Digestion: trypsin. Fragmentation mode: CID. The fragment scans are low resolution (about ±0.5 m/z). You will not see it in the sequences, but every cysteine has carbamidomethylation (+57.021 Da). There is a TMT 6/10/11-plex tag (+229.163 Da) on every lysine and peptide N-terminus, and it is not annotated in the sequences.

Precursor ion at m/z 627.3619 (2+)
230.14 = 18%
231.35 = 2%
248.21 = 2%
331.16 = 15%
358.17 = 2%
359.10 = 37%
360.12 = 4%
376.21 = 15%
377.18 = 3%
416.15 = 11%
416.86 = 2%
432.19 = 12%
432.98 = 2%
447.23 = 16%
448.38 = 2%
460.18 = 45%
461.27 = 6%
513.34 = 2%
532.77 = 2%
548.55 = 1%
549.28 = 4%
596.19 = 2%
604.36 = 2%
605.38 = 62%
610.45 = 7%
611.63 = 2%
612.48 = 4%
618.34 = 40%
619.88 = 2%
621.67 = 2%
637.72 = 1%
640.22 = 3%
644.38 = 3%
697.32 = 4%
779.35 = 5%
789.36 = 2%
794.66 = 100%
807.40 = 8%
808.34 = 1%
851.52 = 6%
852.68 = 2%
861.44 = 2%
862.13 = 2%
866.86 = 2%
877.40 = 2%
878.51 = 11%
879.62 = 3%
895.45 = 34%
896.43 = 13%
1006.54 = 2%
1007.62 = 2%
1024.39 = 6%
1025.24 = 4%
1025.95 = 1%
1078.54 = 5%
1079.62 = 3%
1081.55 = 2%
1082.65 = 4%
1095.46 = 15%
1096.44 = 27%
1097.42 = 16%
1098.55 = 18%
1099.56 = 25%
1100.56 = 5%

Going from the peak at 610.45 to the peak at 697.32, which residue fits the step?
Here the gap is 86.87, a match for serine (S) with its residue mass of 87.03.

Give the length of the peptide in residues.
7 residues.

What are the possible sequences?
ETPSYAK - 0.99

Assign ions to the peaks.
460.18 = b2 | 618.34 = p-H2O++ | 359.10 = b1 | 895.45 = y6 | 447.23 = y2 | 331.16 = a1 | 376.21 = y1 | 896.43 = y6 13C | 432.19 = a2 | 878.51 = b6 or y6-NH3 | 807.40 = b5 | 610.45 = y3 | 461.27 = b2 13C | 779.35 = a5 | 360.12 = b1 13C | 697.32 = y4 | 377.18 = y1 13C | 644.38 = b4 | 611.63 = y3 13C | 789.36 = b5-H2O | 877.40 = y6-H2O | 358.17 = y1-H2O | 808.34 = b5 13C